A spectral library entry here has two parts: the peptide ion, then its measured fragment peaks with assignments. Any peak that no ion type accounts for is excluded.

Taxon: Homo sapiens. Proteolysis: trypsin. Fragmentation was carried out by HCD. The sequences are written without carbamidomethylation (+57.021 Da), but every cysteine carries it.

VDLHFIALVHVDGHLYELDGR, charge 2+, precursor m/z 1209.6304
mz = 1410.677 rel = 1000 ann = y(12)
mz = 1059.521 rel = 851 ann = y(9)
mz = 232.140 rel = 726 ann = y(2)
mz = 612.314 rel = 720 ann = b(5)
mz = 796.434 rel = 669 ann = b(7)
mz = 909.519 rel = 534 ann = b(8)
mz = 725.397 rel = 501 ann = b(6)
mz = 1509.745 rel = 500 ann = y(13)
mz = 465.246 rel = 452 ann = b(4)
mz = 1102.582 rel = 415 ann = y(19)++
mz = 1008.589 rel = 411 ann = b(9)
mz = 1693.867 rel = 393 ann = y(15)
mz = 1174.546 rel = 367 ann = y(10)
mz = 1273.615 rel = 310 ann = y(11)
mz = 1622.824 rel = 297 ann = y(14)
mz = 584.320 rel = 274 ann = a(5)
mz = 437.250 rel = 248 ann = a(4)
mz = 1806.957 rel = 227 ann = y(16)
mz = 1201.122 rel = 225 ann = precursor-NH3++
mz = 1145.644 rel = 224 ann = b(10)
mz = 110.072 rel = 204 ann = imm. H
mz = 1359.743 rel = 187 ann = b(12)
mz = 1046.543 rel = 180 ann = y(18)++ 13C
mz = 398.218 rel = 177 ann = internal-LHF
mz = 460.251 rel = 133 ann = y(4)
mz = 1954.027 rel = 131 ann = y(17)
mz = 1200.628 rel = 130 ann = precursor-H2O++
mz = 1244.711 rel = 130 ann = b(11)
mz = 1046.049 rel = 126 ann = y(18)++
mz = 752.356 rel = 112 ann = y(6)
mz = 2187.143 rel = 106 ann = b(19)
mz = 251.150 rel = 105 ann = internal-LH
mz = 589.292 rel = 99 ann = y(5)
mz = 865.445 rel = 97 ann = y(7)
mz = 285.135 rel = 89 ann = internal-HF
mz = 347.168 rel = 87 ann = y(3)
mz = 977.509 rel = 82 ann = y(17)++
mz = 513.243 rel = 65 ann = internal-DLHF
mz = 1002.506 rel = 62 ann = y(8)
mz = 881.525 rel = 54 ann = a(8)
mz = 366.177 rel = 52 ann = internal-DLH
mz = 768.443 rel = 52 ann = a(7)
mz = 469.254 rel = 50 ann = internal-HFIA
mz = 980.592 rel = 50 ann = a(9)
mz = 1392.672 rel = 45 ann = y(12)-H2O
mz = 511.302 rel = 42 ann = internal-LHFI
mz = 1553.825 rel = 41 ann = b(14)
Estimated confidence: high